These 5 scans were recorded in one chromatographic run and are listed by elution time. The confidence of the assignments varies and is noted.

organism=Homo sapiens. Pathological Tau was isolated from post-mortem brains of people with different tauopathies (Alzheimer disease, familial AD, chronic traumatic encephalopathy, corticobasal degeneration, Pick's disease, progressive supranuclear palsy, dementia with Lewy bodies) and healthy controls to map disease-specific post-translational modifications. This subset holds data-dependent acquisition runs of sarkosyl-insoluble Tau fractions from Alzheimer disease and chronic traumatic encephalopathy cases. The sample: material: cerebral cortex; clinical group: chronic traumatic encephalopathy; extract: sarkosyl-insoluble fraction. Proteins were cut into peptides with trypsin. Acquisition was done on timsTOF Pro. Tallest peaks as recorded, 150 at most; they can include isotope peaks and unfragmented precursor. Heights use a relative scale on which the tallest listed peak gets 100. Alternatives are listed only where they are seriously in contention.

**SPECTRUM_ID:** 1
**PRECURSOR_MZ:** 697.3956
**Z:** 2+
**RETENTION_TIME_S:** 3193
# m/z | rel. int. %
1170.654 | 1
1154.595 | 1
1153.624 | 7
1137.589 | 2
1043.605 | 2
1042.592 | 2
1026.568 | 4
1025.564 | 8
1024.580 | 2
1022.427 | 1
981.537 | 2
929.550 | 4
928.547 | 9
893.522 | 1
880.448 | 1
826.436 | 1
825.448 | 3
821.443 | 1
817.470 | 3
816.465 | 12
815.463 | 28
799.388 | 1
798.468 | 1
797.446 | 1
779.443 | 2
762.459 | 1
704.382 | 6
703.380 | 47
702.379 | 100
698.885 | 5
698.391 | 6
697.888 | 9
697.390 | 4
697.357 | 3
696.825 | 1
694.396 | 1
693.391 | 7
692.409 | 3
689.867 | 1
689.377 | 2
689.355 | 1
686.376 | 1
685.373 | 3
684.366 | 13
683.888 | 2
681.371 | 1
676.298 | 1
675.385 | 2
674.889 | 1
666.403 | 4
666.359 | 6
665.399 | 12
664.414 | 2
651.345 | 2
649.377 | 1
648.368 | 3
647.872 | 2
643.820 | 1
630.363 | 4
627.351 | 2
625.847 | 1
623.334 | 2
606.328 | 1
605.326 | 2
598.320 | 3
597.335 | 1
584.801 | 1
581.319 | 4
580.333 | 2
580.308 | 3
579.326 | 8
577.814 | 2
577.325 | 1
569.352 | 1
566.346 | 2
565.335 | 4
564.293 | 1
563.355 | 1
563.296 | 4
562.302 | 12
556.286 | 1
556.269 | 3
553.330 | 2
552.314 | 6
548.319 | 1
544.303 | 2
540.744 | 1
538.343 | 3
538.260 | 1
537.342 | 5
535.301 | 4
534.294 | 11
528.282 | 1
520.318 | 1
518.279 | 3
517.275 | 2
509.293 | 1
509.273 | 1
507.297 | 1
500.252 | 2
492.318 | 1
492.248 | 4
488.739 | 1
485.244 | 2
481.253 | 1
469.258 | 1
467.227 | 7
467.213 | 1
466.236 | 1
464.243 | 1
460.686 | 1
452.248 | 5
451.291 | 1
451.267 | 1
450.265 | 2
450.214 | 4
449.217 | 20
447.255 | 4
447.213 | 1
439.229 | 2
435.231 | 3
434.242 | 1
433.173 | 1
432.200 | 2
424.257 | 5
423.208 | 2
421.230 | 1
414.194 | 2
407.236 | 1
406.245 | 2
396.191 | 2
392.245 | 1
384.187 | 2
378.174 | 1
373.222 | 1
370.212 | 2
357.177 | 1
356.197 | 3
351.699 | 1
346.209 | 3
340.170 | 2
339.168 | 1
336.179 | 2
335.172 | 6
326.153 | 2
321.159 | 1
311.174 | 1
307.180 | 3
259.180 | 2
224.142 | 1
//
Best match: unassigned

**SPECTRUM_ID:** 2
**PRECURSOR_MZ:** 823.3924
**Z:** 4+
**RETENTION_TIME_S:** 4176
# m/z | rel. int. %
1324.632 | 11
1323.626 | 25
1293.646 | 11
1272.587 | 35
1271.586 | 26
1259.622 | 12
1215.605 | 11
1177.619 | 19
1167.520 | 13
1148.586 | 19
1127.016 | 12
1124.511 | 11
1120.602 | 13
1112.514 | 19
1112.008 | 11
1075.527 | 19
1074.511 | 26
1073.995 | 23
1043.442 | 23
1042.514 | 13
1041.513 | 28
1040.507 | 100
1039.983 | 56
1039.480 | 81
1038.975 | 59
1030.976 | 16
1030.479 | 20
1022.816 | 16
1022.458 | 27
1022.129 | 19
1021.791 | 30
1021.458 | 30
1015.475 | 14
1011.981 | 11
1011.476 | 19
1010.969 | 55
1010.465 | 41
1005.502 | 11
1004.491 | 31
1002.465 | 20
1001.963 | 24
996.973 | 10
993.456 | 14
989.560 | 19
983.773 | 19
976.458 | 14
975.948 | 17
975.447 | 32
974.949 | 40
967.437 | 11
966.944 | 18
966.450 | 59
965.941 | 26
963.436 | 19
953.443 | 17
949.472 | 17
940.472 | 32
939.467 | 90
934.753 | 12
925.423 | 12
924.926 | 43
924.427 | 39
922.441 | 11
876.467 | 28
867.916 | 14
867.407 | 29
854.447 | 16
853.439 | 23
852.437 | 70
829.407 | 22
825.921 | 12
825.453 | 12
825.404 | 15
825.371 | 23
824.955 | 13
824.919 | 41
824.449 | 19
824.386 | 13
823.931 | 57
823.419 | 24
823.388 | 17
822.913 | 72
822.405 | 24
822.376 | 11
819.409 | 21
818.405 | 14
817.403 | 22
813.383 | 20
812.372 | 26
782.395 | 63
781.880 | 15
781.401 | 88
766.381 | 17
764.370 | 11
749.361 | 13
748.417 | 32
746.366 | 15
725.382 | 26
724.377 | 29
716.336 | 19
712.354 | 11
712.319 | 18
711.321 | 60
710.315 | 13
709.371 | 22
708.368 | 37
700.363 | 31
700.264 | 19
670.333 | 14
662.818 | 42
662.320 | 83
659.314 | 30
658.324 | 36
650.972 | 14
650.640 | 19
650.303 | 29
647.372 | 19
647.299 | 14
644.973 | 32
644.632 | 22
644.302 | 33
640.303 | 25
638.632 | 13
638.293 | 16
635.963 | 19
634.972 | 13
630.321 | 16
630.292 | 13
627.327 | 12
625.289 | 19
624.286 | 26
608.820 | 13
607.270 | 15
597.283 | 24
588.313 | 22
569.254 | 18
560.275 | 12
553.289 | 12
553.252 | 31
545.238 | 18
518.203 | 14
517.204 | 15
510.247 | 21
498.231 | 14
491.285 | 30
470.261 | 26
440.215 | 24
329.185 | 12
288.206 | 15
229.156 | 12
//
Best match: GLTEGLHGFHVHEFGDNTAGC(+71.04)TSAGPHFNPL
Est. probability: 90%
Other candidates: none
Fragment ions: 229.156 y2; 440.215 b5-H2O; 627.327 y5; 650.303 b18³⁺; 650.640 b18³⁺ 13C; 650.972 b18³⁺ 13C2; 708.368 b7; 709.371 b7 13C; 724.377 y6; 725.382 y6 13C; 764.370 y7-NH3; 781.401 y7; 823.388 precursor⁴⁺; 852.437 y8; 853.439 y8 13C; 854.447 y8 13C2; 867.407 b16²⁺; 867.916 b16²⁺ 13C; 922.441 y9-NH3; 924.427 b17²⁺; 924.926 b17²⁺ 13C; 925.423 b17²⁺ 13C2; 939.467 y9; 940.472 y9 13C; 965.941 b18-H2O²⁺; 966.450 b18-H2O²⁺ 13C; 966.944 b18-H2O²⁺ 13C2; 967.437 b18-H2O²⁺ 13C3; 974.949 b18²⁺; 975.447 b18²⁺ 13C; 975.948 b18²⁺ 13C2; 976.458 b18²⁺ 13C3; 1001.963 b19-NH3²⁺; 1002.465 b19-NH3²⁺ 13C; 1010.465 b19²⁺; 1010.969 b19²⁺ 13C; 1011.476 b19²⁺ 13C2; 1011.981 b19²⁺ 13C3; 1021.458 b29³⁺; 1021.791 b29³⁺ 13C; 1022.129 b29³⁺ 13C2; 1022.458 b29³⁺ 13C3; 1038.975 b20²⁺; 1039.480 b20²⁺ 13C; 1039.983 b20²⁺ 13C2; 1040.507 y10; 1041.513 y10 13C; 1042.514 y10 13C2; 1148.586 b11; 1167.520 b22-H2O²⁺; 1271.586 y12; 1272.587 y12 13C

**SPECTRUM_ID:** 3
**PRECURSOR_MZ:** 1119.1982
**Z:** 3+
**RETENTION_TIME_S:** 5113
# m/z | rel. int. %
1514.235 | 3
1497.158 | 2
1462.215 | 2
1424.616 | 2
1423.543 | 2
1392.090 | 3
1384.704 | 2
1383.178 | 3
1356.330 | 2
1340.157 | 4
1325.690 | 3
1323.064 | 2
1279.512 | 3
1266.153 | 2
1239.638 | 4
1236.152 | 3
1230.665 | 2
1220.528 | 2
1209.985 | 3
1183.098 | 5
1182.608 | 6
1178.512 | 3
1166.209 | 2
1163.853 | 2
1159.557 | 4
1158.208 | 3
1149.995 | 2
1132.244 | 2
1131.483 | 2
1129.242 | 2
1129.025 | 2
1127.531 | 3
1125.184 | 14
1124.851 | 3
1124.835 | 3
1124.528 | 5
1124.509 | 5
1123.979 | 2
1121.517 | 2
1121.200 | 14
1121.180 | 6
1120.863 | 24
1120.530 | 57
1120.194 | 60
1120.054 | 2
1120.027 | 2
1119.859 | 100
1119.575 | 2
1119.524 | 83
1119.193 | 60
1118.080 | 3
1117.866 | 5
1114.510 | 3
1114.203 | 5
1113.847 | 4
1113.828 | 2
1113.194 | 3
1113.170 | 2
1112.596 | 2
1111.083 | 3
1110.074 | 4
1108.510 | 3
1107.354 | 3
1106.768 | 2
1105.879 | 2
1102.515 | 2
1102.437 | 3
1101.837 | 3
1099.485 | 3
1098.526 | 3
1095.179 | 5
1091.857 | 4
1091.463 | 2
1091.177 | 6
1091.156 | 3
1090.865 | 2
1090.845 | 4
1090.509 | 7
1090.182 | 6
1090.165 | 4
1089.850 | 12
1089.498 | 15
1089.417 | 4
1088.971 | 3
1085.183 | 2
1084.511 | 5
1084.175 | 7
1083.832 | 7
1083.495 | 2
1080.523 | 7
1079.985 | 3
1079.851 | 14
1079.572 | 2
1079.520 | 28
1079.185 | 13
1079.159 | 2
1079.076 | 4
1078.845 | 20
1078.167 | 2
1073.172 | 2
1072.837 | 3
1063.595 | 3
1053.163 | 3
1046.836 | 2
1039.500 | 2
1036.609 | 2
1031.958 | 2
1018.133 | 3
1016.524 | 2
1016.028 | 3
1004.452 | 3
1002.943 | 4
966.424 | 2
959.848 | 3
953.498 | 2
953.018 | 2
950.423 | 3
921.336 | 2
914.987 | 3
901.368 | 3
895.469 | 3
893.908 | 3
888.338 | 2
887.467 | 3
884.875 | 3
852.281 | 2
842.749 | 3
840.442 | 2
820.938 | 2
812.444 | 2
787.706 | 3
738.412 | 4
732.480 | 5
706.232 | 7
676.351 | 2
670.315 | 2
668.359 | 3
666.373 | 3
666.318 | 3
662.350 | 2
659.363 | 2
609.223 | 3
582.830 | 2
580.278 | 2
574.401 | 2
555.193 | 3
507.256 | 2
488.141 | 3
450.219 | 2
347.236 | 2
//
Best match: ESESC(+71.04)DC(+71.04)LQGFQLTHSLGGGTGSGMGTLLISK
Est. probability: 45%
Other candidates: none
Fragment ions: 347.236 y3; 582.830 y12²⁺; 659.363 y15-H2O²⁺; 668.359 y15²⁺; 887.467 y19²⁺; 1063.595 y11; 1110.074 y23²⁺; 1113.194 precursor-H2O³⁺; 1230.665 y25²⁺; 1392.090 b27²⁺; 1462.215 y28²⁺

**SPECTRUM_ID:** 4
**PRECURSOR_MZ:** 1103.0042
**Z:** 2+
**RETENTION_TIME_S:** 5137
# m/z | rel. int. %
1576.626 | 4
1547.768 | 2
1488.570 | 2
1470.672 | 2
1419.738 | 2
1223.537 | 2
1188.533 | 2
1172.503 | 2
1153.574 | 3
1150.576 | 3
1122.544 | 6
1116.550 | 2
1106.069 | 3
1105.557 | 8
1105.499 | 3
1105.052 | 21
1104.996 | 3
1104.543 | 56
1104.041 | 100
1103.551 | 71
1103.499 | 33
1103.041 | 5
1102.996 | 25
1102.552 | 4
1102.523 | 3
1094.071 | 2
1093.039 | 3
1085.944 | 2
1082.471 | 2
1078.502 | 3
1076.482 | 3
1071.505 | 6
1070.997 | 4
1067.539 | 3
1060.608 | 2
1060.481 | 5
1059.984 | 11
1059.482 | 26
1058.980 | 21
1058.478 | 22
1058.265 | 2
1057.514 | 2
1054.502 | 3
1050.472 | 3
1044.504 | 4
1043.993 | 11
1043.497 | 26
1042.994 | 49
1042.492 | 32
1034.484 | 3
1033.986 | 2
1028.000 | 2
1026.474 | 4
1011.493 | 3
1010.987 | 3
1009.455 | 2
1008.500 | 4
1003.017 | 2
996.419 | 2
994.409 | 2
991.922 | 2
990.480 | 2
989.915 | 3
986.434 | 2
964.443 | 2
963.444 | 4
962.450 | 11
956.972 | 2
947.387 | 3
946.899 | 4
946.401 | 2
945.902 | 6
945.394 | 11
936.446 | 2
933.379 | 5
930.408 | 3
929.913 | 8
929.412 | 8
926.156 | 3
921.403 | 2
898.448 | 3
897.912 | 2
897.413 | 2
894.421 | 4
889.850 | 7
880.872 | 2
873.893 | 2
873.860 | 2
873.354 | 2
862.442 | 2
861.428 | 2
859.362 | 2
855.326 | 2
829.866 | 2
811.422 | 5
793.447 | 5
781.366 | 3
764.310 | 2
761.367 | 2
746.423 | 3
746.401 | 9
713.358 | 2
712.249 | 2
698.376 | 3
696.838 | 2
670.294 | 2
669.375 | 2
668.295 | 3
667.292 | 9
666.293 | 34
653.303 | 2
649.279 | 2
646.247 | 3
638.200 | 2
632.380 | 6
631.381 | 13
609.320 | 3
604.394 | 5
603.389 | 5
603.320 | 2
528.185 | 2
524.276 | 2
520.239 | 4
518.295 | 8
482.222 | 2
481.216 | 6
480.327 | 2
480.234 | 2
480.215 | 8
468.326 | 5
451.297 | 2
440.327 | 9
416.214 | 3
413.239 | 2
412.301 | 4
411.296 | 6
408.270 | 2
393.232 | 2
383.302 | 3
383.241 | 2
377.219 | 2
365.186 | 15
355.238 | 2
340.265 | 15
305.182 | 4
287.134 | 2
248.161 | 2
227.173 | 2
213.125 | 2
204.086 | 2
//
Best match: not identified

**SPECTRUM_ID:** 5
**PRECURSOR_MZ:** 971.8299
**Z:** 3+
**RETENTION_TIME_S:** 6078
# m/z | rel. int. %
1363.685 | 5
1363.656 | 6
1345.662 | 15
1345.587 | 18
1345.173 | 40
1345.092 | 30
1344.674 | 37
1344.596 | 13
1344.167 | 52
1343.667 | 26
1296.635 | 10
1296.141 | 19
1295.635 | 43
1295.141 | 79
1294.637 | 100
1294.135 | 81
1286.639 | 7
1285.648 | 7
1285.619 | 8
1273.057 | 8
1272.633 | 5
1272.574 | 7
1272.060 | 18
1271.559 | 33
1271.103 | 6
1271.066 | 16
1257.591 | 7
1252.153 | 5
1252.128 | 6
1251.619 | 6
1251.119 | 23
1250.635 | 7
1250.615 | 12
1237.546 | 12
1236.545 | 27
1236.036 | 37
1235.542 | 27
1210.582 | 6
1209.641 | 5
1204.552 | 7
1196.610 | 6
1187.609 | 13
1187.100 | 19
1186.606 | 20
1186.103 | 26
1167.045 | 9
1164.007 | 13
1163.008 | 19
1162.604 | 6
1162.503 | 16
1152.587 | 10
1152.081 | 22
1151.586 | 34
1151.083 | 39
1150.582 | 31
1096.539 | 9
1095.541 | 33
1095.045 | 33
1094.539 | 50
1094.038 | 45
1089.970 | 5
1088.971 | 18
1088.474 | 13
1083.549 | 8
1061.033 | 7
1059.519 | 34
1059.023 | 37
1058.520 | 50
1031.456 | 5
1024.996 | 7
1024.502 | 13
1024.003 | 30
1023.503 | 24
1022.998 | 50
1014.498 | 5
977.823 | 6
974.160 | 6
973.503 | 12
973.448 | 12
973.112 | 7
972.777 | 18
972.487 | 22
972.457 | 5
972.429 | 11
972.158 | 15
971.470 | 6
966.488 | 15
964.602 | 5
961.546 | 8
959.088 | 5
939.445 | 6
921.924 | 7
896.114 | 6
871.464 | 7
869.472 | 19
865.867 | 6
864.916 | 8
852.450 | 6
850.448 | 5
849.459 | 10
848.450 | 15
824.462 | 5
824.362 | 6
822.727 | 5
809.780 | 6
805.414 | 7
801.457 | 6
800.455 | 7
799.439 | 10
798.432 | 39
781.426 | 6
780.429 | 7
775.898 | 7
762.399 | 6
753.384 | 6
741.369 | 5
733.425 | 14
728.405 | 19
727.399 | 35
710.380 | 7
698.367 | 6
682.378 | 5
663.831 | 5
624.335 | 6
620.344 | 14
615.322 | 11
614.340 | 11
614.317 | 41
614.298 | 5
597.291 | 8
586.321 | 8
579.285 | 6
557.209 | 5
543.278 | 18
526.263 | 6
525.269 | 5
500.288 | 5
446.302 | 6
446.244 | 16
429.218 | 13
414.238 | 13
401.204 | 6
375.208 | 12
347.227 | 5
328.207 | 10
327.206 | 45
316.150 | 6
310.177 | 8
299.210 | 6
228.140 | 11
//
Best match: NLVSEAIAAGIFNDLGSGSNIDLC(+71.04)VISK + a sodium ion in place of a proton (+21.982 Da) (site open)
Est. probability: 90%
Other candidates: none
Fragment ions: 299.210 a3; 310.177 b3-NH3; 316.150 int(VSE); 327.206 b3; 328.207 b3 13C; 347.227 y3; 401.204 int(SEAI); 414.238 b4; 446.302 y4; 500.288 int(LC(+71.04)VI); 525.269 b5-H2O; 543.278 b5; 586.321 a6; 597.291 b6-NH3; 614.317 b6; 615.322 b6 13C; 620.344 y5; 710.380 b7-NH3; 727.399 b7; 728.405 b7 13C; 733.425 y6; 780.429 b8-H2O; 781.426 b8-H2O 13C; 798.432 b8; 799.439 b8 13C; 848.450 y7; 849.459 y7 13C; 852.450 b9-NH3; 869.472 b9; 896.114 y26³⁺; 961.546 y8; 1014.498 y19-NH3²⁺; 1022.998 y19²⁺; 1023.503 y19²⁺ 13C; 1024.003 y19²⁺ 13C2; 1024.502 y19²⁺ 13C3; 1058.520 y20²⁺; 1059.023 y20²⁺ 13C; 1059.519 y20²⁺ 13C2; 1094.038 y21²⁺; 1094.539 y21²⁺ 13C; 1095.045 y21²⁺ 13C2; 1095.541 y21²⁺ 13C3; 1150.582 y22²⁺; 1151.083 y22²⁺ 13C; 1151.586 y22²⁺ 13C2; 1152.081 y22²⁺ 13C3; 1162.604 y10; 1186.103 y23²⁺; 1186.606 y23²⁺ 13C; 1187.100 y23²⁺ 13C2; 1187.609 y23²⁺ 13C3; 1250.615 y24²⁺; 1251.119 y24²⁺ 13C; 1251.619 y24²⁺ 13C2; 1252.128 y24²⁺ 13C3; 1285.619 y25-NH3²⁺; 1294.135 y25²⁺; 1294.637 y25²⁺ 13C; 1295.141 y25²⁺ 13C2; 1295.635 y25²⁺ 13C3; 1343.667 y26²⁺; 1344.167 y26²⁺ 13C; 1344.674 y26²⁺ 13C2; 1345.173 y26²⁺ 13C3; 1363.685 y13